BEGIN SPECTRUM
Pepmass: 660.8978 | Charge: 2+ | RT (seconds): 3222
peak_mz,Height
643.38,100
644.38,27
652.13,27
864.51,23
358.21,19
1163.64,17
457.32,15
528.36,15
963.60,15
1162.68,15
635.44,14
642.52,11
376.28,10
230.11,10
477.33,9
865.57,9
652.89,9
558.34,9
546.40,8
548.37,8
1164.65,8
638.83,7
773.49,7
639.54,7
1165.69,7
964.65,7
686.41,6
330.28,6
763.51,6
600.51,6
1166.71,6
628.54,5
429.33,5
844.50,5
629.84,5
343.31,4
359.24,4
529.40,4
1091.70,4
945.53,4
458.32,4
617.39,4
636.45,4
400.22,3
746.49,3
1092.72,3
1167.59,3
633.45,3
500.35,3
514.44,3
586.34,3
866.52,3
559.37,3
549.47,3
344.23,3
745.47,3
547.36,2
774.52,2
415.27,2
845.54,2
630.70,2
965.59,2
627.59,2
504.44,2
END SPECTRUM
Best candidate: [+229.1629]-QVTQSATK[+229.1629]
P(correct): 99%
PTMs: a TMT 6/10/11-plex tag on the N-terminus and a TMT 6/10/11-plex tag on K8
Chemical formula: C51[13C]8H103N13[15N]2O18
Error: -0.3 ppm
Share of listed intensity explained: 41%
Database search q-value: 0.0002
Ion assignments:
330.28 → a1
358.21 → b1
376.28 → y1
429.33 → a2
457.32 → b2
458.32 → b2 M+1
477.33 → y2
548.37 → y3
549.47 → y3 M+1
558.34 → b3
559.37 → b3 M+1
617.39 → y4-H2O
635.44 → y4
636.45 → y4 M+1
652.13 → parent-H2O^2
686.41 → b4
746.49 → y5-NH3
763.51 → y5
773.49 → b5
774.52 → b5 M+1
844.50 → b6
845.54 → b6 M+1
864.51 → y6
865.57 → y6 M+1
963.60 → y7
964.65 → y7 M+1

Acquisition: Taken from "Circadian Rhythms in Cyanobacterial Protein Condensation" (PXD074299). organism=Synechococcus elongatus PCC 7942 = FACHB-805. Enzyme: trypsin. Instrument = Orbitrap Fusion Lumos; fragmentation = CID. The fragment scans are low resolution (about ±0.5 m/z).